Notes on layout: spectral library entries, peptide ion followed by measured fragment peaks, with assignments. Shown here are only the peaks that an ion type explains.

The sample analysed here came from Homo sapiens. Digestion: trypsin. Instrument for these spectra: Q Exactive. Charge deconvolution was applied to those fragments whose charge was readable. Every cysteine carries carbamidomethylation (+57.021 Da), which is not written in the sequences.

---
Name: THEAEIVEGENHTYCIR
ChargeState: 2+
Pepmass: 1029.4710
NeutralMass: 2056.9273
mz_values: [136.077,175.120,211.121,221.104,239.115,267.109,350.149,368.159,439.197,448.236,550.229,568.240,611.301,681.328,780.396,849.410,963.459,1149.520,1278.564,1377.635,1490.723,1601.742,1619.761,1690.807,1801.844,1802.832,1819.852]
intensity_values: [17,21,7,8,100,10,10,70,28,5,9,72,8,20,5,9,20,76,64,95,45,9,28,26,8,9,38]
annotation: ["imm(Y)","y(1)","a(2)","b(2)-H2O","b(2)","int. HE","b(3)-H2O","b(3)","b(4)","y(3)","b(5)-H2O","b(5)","y(4)","b(6)","b(7)","y(6)","y(7)","y(9)","y(10)","y(11)","y(12)","y(13)-H2O","y(13)","y(14)","y(15)-H2O","y(15)-NH3","y(15)"]
Match confidence: secure, 99%

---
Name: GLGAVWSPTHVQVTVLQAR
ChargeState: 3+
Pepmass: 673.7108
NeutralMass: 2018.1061
mz_values: [143.119,159.093,171.114,173.129,175.120,183.114,185.094,201.124,228.136,242.152,271.178,299.173,336.166,487.302,586.365,687.419,786.489,914.548,1013.618,1150.678,1251.718,1348.777,1435.813,1603.881,1621.885]
intensity_values: [52,32,39,12,32,10,10,11,58,9,24,26,9,9,11,32,26,100,68,54,12,60,39,12,18]
annotation: ["a(2)","imm(W)","b(2)","int. VT-CO","y(1)","int. VT-H2O","int. SP","int. VT","b(3)","int. LQ","a(4)","b(4)","int. PTH","y(4)","y(5)","y(6)","y(7)","y(8)","y(9)","y(10)","y(11)","y(12)","y(13)","y(14)-H2O","y(14)"]
Match confidence: secure, 99%

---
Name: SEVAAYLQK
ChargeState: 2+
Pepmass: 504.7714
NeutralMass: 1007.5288
mz_values: [129.103,130.087,136.077,147.114,189.088,217.083,242.151,257.162,258.146,275.173,306.145,388.258,693.401]
intensity_values: [72,55,100,67,87,98,28,22,90,20,32,17,24]
annotation: ["y(1)-H2O","y(1)-NH3","imm(Y)","y(1)","a(2)","b(2)","int. VAA","y(2)-H2O","y(2)-NH3","y(2)","int. AAY","y(3)","y(6)"]
Match confidence: secure, 99%

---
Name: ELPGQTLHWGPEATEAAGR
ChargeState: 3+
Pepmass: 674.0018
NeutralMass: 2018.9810
mz_values: [127.088,129.067,155.083,158.094,159.093,173.094,175.120,215.141,243.135,283.142,296.153,324.148,352.201,374.217,384.190,503.260,560.284,604.307,634.336,804.389,901.444,940.448,958.466,1062.549,1126.534,1144.547,1281.607,1680.821,1777.867]
intensity_values: [7,8,10,6,39,9,22,70,6,20,8,11,8,21,10,16,21,24,24,14,45,8,100,7,7,76,45,14,15]
annotation: ["int. PG-CO","int. AG","int. PG","y(1)-NH3","imm(W)","int. AT","y(1)","a(2)","b(2)","int. PGQ","int. HW-CO","int. HW","int. TLH","y(4)","int. PGQT","y(5)","b(10)++","y(6)","int. PGQTLH","y(8)","y(9)","y(10)-H2O","y(10)","b(9)","y(11)-H2O","y(11)","y(12)","y(16)","y(17)"]
Match confidence: secure, 99%